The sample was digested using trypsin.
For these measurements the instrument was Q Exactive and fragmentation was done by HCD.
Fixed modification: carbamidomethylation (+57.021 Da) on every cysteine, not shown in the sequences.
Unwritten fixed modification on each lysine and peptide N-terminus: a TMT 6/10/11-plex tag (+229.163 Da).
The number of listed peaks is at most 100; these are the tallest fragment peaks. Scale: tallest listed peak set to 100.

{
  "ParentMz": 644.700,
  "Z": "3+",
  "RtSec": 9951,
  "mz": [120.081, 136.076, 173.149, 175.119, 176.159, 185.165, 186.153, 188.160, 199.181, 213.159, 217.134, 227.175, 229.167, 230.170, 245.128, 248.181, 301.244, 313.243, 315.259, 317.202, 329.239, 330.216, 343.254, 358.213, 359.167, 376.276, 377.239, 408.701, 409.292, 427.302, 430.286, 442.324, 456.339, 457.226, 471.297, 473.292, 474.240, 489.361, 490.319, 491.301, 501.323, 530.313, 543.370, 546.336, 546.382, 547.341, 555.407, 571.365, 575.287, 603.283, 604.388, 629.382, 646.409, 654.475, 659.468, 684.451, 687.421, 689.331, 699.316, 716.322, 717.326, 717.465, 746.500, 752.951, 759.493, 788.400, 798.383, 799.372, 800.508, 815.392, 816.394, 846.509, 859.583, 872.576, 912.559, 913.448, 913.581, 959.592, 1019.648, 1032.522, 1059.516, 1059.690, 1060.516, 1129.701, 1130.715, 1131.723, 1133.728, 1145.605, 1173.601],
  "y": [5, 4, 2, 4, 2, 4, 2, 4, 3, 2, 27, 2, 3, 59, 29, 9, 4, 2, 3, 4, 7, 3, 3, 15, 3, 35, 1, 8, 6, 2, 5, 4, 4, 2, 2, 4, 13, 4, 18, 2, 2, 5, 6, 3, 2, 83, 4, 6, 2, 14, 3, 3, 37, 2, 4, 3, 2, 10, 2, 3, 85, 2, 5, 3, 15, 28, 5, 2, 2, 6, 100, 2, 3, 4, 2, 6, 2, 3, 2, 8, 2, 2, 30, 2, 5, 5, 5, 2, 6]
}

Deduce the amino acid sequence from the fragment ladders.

With m/z 644.700 and charge 3+, the precursor has a neutral mass of 1931.078 Da.

For the y series, read from the C-terminus and start from water plus a proton (19.018):
y1 376.276: +357.258 = K(+229.16)
y2 490.319: +114.043 = N
y3 547.341: +57.022 = G
y4 646.409: +99.068 = V
y5 759.493: +113.084 = L/I
y6 872.576: +113.083 = L/I
y7 1019.648: +147.072 = F
Whole peptide (MH+) minus the last y ion: 912.44 = an unresolved gap

Here is the b series, read from the N-terminus and starting from a proton (1.007):
b2 474.240: +473.233 = a gap consistent with D + E, or M(+15.99) + P, after taking off the terminal +229.16
b3 603.283: +129.043 = E
b4 717.326: +114.043 = N
b5 816.394: +99.068 = V
b6 913.448: +97.054 = P
b7 1060.516: +147.068 = F
b8 1173.601: +113.085 = L/I

Reading, N- to C-terminus: (473.233 Da)ENVPFLLVGNK (unresolved stretches are given as masses). Read L as L or I.

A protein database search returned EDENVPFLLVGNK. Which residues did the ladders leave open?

Gap 473.233 -> [+229.1629]-ED (473.232)
The whole peptide comes to 1931.077 Da, against 1931.078 measured.

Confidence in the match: 99%
Peak identities:
- b5, 816.394
- b4, 717.326
- y3, 547.341
- whole tag, 230.170
- y4, 646.409
- y1, 376.276
- b7, 1060.516
- internal PF, 245.128
- a5, 788.400
- internal PF-CO, 217.134
- y2, 490.319
- y5, 759.493
- internal PFL, 358.213
- b3, 603.283
- b2, 474.240
- a4, 689.331
- a7, 1032.522
- b8, 1173.601
- b6, 913.448
- b5-H2O, 798.383
- y3-NH3, 530.313
- imm(F), 120.081
- internal LV-CO, 185.165
- y6, 872.576
- y2-NH3, 473.292
- internal LL-CO, 199.181
- y4-NH3, 629.382
- internal LV, 213.159
- internal LL, 227.175
- a3, 575.287
- y7, 1019.648
- b4-H2O, 699.316
- b5-NH3, 799.372
- internal PFLL, 471.297
- a8, 1145.605